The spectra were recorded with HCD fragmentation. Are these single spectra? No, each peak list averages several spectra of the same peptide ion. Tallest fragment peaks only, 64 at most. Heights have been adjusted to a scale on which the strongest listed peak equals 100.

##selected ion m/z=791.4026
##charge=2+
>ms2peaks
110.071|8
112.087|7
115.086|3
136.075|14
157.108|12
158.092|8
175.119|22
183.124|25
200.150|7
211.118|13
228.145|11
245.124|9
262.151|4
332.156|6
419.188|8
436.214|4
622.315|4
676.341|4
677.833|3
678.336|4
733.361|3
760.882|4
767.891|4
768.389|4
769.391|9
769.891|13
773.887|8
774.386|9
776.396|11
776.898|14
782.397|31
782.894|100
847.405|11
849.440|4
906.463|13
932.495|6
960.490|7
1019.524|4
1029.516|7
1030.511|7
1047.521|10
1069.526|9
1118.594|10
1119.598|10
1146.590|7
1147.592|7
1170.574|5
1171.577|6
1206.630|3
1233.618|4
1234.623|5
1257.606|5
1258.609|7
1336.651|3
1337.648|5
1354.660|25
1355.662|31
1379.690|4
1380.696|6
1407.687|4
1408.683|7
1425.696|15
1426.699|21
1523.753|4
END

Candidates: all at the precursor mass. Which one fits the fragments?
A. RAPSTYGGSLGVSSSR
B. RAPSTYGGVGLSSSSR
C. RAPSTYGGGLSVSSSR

Chosen: C (RAPSTYGGGLSVSSSR).

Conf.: 0.99
Identified fragments: 782.89 [p-NH3²⁺], 782.40 [p-H2O²⁺], 1355.66 [y14 iso1], 1354.66 [y14], 175.12 [y1], 1426.70 [y15 iso1], 1425.70 [y15], 136.08 [imm Y], 906.46 [y10], 211.12 [b2-NH3], 157.11 [y1-H2O], 847.41 [b9], 228.15 [b2], 1119.60 [a12 iso1], 1118.59 [a12], 1047.52 [b11], 1069.53 [y11], 245.12 [y2-NH3], 158.09 [y1-NH3], 419.19 [y4-NH3], 200.15 [a2], 1408.68 [b15 iso1], 1147.59 [b12 iso1], 1146.59 [b12], 960.49 [b10], 112.09 [imm R-NH3], 1030.51 [b11-H2O iso1], 1029.52 [b11-H2O], 1258.61 [y13 iso1], 932.50 [a10], 1171.58 [y12 iso1], 332.16 [y3-NH3], 1380.70 [a15 iso1], 1257.61 [y13], 1170.57 [y12], 1234.62 [b13 iso1], 1337.65 [y14-H2O iso1], 1233.62 [b13], 1379.69 [a15], 849.44 [y9], 436.21 [y4], 1407.69 [b15], 678.34 [y14²⁺ iso1], 262.15 [y2], 676.34 [b6], 1019.52 [a11], 622.32 [y6], 733.36 [b7], 677.83 [y14²⁺], 1336.65 [y14-H2O]